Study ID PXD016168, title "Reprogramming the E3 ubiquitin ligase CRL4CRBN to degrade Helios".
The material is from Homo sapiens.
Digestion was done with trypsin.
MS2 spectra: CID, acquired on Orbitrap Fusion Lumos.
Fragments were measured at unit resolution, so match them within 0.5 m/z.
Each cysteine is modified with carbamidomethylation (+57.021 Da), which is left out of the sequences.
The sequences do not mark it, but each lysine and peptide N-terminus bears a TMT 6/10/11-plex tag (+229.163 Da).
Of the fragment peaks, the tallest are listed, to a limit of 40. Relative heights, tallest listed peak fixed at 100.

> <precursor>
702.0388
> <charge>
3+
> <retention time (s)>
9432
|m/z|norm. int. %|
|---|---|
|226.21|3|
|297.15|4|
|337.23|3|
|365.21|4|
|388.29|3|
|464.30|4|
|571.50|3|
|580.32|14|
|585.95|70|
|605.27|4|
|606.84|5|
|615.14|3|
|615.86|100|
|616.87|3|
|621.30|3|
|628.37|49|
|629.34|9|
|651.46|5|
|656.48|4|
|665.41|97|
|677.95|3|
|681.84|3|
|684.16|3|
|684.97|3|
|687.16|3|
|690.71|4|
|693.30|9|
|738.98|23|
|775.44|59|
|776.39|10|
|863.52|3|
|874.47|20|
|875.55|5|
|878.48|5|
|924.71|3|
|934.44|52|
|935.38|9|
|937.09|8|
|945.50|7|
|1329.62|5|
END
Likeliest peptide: AGFAGDDAPQAVFPSIVGR
Confidence: 0.90
Monoisotopic mass: 2103.0952 Da; Precursor mass error: -0.3 ppm; Explained intensity: 90%; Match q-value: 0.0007; Protein: Putative beta-actin-like protein 3 (POTEKP, Q9BYX7); Organism: Homo sapiens; Precursor neutral mass: 2103.095 Da; Order taken from the database: A1-D7, P9-Q10, P14-V17, G18-R19
Identified fragments:
mz,ion
388.29,y7++
464.30,y9-H2O++
571.50,b10-H2O++
580.32,b10++
585.95,y11++
606.84,b11-H2O++
615.86,b11++
621.30,y12++
628.37,y6
629.34,y6 isotope
656.48,b12-H2O++
665.41,b12++
738.98,b13++
775.44,y7
776.39,y7 isotope
863.52,b7
874.47,y8
875.55,y8 isotope
878.48,b16-H2O++
934.44,b8
935.38,b8 isotope
937.09,b17++
945.50,y9
1329.62,b12